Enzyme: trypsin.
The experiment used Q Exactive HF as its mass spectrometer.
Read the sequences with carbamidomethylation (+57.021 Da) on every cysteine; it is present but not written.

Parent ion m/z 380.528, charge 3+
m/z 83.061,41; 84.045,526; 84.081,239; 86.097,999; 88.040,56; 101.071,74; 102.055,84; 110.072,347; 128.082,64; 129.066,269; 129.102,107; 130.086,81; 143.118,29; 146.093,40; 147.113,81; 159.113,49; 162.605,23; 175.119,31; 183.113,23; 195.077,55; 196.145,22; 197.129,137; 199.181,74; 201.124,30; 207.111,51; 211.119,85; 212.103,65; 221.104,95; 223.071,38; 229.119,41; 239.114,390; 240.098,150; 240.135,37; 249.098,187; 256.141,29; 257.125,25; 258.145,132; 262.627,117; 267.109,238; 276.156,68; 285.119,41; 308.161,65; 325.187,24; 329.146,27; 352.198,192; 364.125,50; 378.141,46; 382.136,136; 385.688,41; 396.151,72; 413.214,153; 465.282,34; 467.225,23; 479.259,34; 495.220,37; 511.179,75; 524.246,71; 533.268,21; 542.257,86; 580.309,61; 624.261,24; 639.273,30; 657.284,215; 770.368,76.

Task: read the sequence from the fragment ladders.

With a charge of 3+, the precursor at m/z 380.528 amounts to 1138.562 Da as a neutral molecule.

y ions in order from the C-terminus, measured from water plus a proton (19.018):
y1 147.113: +128.095 = K
y2 276.156: +129.043 = E
y3 413.214: +137.058 = H
y4 542.257: +129.043 = E
y5 657.284: +115.027 = D
y6 770.368: +113.084 = L/I
Last y ion to whole peptide (MH+): 369.20 = unidentified residues

What the steps support is [gap 369.20]LDEHEK; they leave the rest open. Each L may be isoleucine.

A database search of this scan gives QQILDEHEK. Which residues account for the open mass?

369.20 Da is QQI, whose residues add up to 369.201.
Peptide mass: 1138.562 Da (calculated).

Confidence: 99%
Ion assignments: 147.113 = y1 | 276.156 = y2 | 413.214 = y3 | 207.111 = y3 2+ | 542.257 = y4 | 657.284 = y5 | 329.146 = y5 2+ | 770.368 = y6 | 385.688 = y6 2+ | 257.125 = b2 | 129.102 = y1-H2O | 130.086 = y1-NH3 | 258.145 = y2-H2O | 524.246 = y4-H2O | 262.627 = y4-H2O 2+ | 639.273 = y5-H2O | 239.114 = b2-H2O | 240.098 = b2-NH3 | 352.198 = b3-H2O | 465.282 = b4-H2O | 580.309 = b5-H2O | 101.071 = a1 | 201.124 = LD-CO internal | 229.119 = LD internal | 249.098 = EH-H2O internal | 267.109 = EH internal | 364.125 = DEH-H2O internal | 378.141 = EHE-H2O internal | 382.136 = DEH internal | 396.151 = EHE internal | 495.220 = LDEH internal | 511.179 = DEHE internal | 84.045 = Imm-E-H2O | 84.081 = Imm-K-NH3 | 86.097 = Imm-L/I | 88.040 = Imm-D | 102.055 = Imm-E | 110.072 = Imm-H